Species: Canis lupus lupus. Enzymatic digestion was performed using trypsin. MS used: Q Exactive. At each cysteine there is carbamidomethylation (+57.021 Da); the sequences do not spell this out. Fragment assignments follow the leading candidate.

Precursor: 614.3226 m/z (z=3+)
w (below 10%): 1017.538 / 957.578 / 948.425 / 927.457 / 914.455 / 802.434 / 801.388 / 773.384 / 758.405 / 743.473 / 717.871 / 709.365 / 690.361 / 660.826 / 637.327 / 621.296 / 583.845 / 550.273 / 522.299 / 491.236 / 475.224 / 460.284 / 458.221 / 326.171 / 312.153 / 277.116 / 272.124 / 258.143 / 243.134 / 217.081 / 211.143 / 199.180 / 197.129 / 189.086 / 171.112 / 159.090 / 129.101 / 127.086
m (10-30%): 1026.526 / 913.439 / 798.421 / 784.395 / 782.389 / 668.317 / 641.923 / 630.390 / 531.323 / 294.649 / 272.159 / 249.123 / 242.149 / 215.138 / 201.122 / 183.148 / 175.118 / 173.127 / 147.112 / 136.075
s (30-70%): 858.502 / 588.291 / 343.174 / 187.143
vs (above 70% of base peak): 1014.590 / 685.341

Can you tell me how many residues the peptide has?
16 amino acid residues.

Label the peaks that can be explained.
685.34 = y6 | 588.29 = y5 | 343.17 = y6^2 | 175.12 = y1 | 294.65 = y5^2 | 798.42 = y7 | 668.32 = y6-17 | 312.15 = b3-18 | 927.46 = y8 | 491.24 = y4 | 217.08 = b2 | 801.39 = b7 | 189.09 = a2 | 458.22 = b4

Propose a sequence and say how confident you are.
DTIQLETLELPPGCVR
Match confidence: 0.99